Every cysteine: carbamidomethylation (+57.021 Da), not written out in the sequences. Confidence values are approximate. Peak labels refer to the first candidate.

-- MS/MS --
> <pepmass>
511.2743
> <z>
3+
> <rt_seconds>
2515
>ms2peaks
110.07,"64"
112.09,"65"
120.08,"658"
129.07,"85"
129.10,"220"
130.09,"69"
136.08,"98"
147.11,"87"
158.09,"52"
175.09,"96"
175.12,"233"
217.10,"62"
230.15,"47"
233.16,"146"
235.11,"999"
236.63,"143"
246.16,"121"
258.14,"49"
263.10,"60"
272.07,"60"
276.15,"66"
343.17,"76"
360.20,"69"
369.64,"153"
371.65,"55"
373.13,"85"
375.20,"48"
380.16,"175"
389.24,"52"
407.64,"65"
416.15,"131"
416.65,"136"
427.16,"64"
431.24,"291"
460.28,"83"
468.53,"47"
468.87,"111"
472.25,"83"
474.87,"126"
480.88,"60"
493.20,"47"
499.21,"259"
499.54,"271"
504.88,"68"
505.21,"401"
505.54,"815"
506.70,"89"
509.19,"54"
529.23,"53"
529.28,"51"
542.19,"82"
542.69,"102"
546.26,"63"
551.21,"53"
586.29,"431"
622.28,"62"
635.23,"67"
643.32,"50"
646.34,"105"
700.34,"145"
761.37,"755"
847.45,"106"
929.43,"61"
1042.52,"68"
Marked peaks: 112.09 = R-NH3 immonium, 120.08 = F immonium, 158.09 = y1-NH3, 175.12 = y1, 233.16 = a2, 236.63 = y4++, 246.16 = y2, 375.20 = y3, 472.25 = y4, 586.29 = y6, 847.45 = b7, 929.43 = y9, 1042.52 = y10
Best candidate: FLTKLDEVGGPEAR, 0.99
PTMs: none
Calculated mass: 1530.8042 Da
Matched intensity: 23%
Bond coverage: 8 of 13
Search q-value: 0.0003
Neutral mass: 1530.801 Da

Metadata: Conditions of this sample: organism: Brassica napus; material: rapeseed protein isolate; extract: alkaline extraction, acid precipitation, soluble at pH 7.2, ultrafiltration 3 kDa. Peptides were produced with trypsin as the protease. Which instrument and fragmentation? Orbitrap Exploris 480 and HCD.